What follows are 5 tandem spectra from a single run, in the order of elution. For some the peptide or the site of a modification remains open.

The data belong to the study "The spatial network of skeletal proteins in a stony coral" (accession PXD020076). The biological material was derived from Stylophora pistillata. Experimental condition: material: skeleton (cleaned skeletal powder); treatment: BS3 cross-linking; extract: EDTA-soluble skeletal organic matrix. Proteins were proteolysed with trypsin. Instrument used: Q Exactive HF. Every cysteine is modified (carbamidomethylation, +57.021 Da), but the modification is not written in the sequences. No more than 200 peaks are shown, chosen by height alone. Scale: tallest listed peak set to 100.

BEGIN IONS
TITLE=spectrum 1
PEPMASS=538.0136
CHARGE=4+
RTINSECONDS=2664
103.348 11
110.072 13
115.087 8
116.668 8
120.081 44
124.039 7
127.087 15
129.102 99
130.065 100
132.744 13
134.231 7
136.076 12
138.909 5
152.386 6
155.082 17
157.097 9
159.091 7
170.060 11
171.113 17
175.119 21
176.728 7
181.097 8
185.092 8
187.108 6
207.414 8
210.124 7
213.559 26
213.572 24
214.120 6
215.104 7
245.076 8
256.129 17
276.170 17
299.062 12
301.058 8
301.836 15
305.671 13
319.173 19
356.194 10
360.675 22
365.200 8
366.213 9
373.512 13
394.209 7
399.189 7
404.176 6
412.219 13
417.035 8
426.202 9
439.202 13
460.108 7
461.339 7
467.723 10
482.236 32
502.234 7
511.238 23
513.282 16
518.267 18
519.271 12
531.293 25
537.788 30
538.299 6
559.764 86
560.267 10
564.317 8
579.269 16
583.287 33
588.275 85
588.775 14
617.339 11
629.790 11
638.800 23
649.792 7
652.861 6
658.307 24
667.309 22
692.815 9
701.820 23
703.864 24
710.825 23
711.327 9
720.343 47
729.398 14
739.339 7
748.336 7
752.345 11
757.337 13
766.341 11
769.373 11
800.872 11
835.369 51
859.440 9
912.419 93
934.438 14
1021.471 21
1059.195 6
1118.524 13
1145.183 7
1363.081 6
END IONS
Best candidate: no reliable match

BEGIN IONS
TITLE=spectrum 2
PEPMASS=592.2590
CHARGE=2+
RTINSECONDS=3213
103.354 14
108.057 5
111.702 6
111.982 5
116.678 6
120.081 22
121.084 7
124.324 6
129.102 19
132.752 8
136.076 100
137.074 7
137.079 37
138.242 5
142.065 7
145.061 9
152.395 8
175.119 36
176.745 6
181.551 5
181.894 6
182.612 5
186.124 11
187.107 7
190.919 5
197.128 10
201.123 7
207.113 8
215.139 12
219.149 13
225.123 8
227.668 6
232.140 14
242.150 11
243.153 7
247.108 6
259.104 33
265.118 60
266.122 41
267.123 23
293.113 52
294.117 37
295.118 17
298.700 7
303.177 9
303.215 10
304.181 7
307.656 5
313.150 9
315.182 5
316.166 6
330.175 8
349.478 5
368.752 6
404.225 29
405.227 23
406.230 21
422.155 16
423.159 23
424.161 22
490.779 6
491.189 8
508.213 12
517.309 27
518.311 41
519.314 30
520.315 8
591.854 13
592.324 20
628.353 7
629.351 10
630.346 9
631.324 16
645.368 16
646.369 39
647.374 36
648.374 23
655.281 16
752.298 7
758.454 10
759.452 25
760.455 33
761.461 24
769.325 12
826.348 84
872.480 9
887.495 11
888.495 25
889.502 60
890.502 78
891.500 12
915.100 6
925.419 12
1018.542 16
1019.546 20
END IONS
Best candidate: SGNVGNFW[Dioxidation]DR - 90%
Mods: dioxidation on W8; Molecular formula: C50H70N16O18; Precursor mass error: -1.6 ppm; Stretches of unproven order: S1-G2, W8-D9
Fragment matches: 120.081 (immonium F); 145.061 (b_2); 175.119 (y_1); 259.104 (b_3); 491.189 (y_3-NH3); 508.213 (y_3); 655.281 (y_4); 752.298 (y_5-NH3); 769.325 (y_5); 826.348 (y_6); 925.419 (y_7)

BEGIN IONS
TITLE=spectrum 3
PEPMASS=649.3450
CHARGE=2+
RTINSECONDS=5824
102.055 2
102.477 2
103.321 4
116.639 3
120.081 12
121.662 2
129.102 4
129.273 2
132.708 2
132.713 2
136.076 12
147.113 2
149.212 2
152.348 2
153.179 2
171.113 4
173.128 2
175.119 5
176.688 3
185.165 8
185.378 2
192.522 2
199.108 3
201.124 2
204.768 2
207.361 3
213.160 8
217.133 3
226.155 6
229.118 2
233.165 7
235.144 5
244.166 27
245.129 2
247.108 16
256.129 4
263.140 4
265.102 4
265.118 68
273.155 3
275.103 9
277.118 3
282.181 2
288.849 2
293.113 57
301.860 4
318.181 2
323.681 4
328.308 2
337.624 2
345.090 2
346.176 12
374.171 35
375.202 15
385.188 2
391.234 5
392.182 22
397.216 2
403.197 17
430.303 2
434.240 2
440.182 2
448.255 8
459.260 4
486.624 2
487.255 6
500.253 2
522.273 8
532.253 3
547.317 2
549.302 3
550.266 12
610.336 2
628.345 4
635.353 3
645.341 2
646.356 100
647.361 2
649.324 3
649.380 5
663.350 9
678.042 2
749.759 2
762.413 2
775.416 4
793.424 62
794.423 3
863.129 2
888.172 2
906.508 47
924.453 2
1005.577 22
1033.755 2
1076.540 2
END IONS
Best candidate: EYVLFPTGFPK - 99%
Mods: none; Molecular formula: C65H92N12O16; Precursor mass error: +0.0 ppm; Stretches of unproven order: E1-Y2
Fragment matches: 102.055 (a_1); 120.081 (immonium F); 129.102 (y_1-H2O); 136.076 (immonium Y); 147.113 (y_1); 171.113 (PT-CO internal); 185.165 (VL-CO internal); 199.108 (PT internal); 213.160 (VL internal); 217.133 (FP-CO internal); 226.155 (y_2-H2O); 235.144 (YV-CO internal); 244.166 (y_2); 245.129 (FP internal); 256.129 (PTG internal); 263.140 (YV internal); 265.118 (a_2); 275.103 (b_2-H2O); 293.113 (b_2); 323.681 (y_6^2+); 346.176 (FPT internal); 374.171 (b_3-H2O); 391.234 (y_3); 392.182 (b_3); 397.216 (y_7^2+); 403.197 (FPTG internal); 448.255 (y_4); 459.260 (LFPT internal); 487.255 (b_4-H2O); 500.253 (PTGFP internal); 549.302 (y_5); 628.345 (y_6-H2O); 646.356 (y_6); 647.361 (y_6 isotope); 775.416 (y_7-H2O); 793.424 (y_7); 794.423 (y_7 isotope); 906.508 (y_8); 1005.577 (y_9)

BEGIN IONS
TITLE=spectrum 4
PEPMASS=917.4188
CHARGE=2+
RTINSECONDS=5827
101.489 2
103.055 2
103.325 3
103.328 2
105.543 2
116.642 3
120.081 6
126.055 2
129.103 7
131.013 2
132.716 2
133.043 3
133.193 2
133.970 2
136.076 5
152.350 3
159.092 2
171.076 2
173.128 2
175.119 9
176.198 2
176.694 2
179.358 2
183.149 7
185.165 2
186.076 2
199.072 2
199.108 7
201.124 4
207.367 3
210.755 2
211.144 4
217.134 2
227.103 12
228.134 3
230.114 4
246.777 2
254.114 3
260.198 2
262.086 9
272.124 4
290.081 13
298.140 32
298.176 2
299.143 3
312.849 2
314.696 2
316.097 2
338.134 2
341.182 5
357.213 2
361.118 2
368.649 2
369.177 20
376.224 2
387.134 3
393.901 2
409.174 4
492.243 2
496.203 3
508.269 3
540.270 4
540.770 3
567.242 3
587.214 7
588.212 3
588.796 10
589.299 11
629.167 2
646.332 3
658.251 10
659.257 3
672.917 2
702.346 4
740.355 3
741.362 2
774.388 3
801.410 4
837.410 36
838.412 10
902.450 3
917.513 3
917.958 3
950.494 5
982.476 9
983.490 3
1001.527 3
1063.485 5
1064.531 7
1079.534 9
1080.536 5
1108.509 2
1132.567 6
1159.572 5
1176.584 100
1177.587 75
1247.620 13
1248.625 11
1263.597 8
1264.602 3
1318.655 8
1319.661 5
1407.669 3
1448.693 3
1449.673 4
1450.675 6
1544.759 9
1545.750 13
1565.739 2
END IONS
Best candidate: no confident match

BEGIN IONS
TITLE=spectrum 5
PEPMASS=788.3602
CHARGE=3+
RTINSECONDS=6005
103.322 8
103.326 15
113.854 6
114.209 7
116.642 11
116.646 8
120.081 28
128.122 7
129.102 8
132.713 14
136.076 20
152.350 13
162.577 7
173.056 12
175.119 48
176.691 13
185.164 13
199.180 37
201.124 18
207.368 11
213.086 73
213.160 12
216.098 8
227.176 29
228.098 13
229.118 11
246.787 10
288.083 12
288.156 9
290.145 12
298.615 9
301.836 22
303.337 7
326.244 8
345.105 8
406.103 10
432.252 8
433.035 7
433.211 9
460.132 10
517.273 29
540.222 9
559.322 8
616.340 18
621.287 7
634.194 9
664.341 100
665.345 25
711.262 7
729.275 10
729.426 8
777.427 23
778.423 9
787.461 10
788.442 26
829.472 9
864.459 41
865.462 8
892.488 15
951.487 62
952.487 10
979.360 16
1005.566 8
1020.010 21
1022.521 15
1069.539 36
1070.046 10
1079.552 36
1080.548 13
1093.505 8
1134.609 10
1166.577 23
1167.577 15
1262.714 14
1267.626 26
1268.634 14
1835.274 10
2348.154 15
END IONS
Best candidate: DGDGDSSLYTITSGASGIFDINR as its M+2 isotope - 85% / something else - 15%
Mods: none; Molecular formula: C99H153N27O40; Stretches of unproven order: D1-G2, L8-G17, D20-N22
Fragment matches: 120.081 (immonium F); 136.076 (immonium Y); 173.056 (b_2); 175.119 (y_1); 216.098 (SGA internal); 288.083 (b_3); 288.156 (SSL internal); 345.105 (b_4); 433.211 (GIFD internal); 460.132 (b_5); 517.273 (y_4); 634.194 (b_7); 664.341 (y_5); 665.345 (y_5 isotope); 729.275 (b_8-H2O); 777.427 (y_6); 778.423 (y_6 isotope); 864.459 (y_16^2+); 951.487 (y_18^2+)